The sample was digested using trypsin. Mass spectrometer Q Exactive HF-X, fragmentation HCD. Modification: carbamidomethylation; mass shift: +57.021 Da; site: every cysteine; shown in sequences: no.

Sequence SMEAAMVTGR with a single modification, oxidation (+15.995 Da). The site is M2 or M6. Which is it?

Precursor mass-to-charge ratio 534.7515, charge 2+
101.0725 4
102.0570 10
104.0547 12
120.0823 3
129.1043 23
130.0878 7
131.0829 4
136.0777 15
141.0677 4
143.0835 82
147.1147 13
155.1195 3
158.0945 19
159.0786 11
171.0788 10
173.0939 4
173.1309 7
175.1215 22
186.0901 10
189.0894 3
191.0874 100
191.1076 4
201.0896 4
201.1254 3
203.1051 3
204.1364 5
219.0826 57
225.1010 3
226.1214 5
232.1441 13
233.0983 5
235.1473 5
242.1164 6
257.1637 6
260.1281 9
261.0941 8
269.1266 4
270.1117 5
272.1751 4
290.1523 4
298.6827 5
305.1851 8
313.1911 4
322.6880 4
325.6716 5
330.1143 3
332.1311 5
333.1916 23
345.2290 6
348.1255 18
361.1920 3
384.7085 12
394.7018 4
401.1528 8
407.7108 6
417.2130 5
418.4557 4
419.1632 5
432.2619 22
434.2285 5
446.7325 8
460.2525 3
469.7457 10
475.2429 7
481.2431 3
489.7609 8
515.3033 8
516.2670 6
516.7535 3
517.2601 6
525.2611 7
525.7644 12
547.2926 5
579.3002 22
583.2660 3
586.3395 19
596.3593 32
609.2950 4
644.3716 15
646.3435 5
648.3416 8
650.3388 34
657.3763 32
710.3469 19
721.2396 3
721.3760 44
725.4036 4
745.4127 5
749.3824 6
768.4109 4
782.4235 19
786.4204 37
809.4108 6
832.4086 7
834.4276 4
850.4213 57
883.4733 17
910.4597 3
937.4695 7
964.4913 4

The signal assigned to b2 at 219.0826, y7 at 721.3760 and y8 at 850.4213 is compatible with M6 and not with M2. SMEAAM(ox)VTGR, with M6 as the site.

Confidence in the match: 99%
Interpreted peaks: 102.06 -> imm(E); 104.05 -> imm(M); 131.08 -> internal TG-CO; 141.07 -> internal TG-H2O; 143.08 -> internal AA; 158.09 -> y1-NH3; 159.08 -> internal TG; 173.09 -> internal EA-CO; 173.13 -> internal VT-CO; 175.12 -> y1; 191.09 -> a2; 201.09 -> internal EA; 201.13 -> internal VT; 219.08 -> b2; 232.14 -> y2; 233.10 -> internal ME-CO; 261.09 -> internal ME; 290.15 -> y5^2; 325.67 -> y6^2; 330.11 -> b3-H2O; 332.13 -> internal MEA; 333.19 -> y3; 348.13 -> b3; 361.19 -> y7^2; 401.15 -> b4-H2O; 419.16 -> b4; 432.26 -> y4; 515.30 -> y5-CH4SO; 579.30 -> y5; 586.34 -> y6-CH4SO; 650.34 -> y6; 657.38 -> y7-CH4SO; 721.38 -> y7; 786.42 -> y8-CH4SO; 832.41 -> y8-H2O; 850.42 -> y8
Looks chimeric with: NATGEPLNPR (2+, m/z 534.78): 186.09 -> b2; 272.18 -> y2; 596.36 -> y5; 725.40 -> y6; 782.42 -> y7; 883.47 -> y8